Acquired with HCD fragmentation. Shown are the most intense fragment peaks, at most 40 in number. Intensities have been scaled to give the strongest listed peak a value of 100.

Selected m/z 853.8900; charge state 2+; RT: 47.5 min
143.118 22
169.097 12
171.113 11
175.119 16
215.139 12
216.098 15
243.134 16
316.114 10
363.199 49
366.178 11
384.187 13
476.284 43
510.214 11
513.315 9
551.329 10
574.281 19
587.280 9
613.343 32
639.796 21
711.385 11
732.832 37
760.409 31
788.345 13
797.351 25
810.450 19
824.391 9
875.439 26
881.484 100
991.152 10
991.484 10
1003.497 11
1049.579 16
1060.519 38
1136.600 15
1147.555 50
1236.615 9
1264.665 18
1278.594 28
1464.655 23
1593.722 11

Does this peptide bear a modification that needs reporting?
Nope.

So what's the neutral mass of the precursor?
The m/z less the proton mass (1.00728), all multiplied by 2, is 1705.765 Da.

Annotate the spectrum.
- 175.119: y1 +R
- 363.199: y3 +ST
- 476.284: y4 +L
- 613.343: y5 +H
- 760.409: y6 +F
- 875.439: y7 +D
- 1003.497: y8 +Q
- 1060.519: y9 +G
- 1147.555: y10 +S
- 574.281: y10^2
- 1278.594: y11 +M
- 639.796: y11^2
- 1464.655: y13 +GE
- 732.832: y13^2
- 797.351: y14^2 +E
- 243.134: b2 +LE
- 788.345: y14-H2O^2
- 215.139: a2
- 316.114: EGE internal

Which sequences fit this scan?
LEGEMSGQDFHLSTR
Estimated confidence: very strong, 99%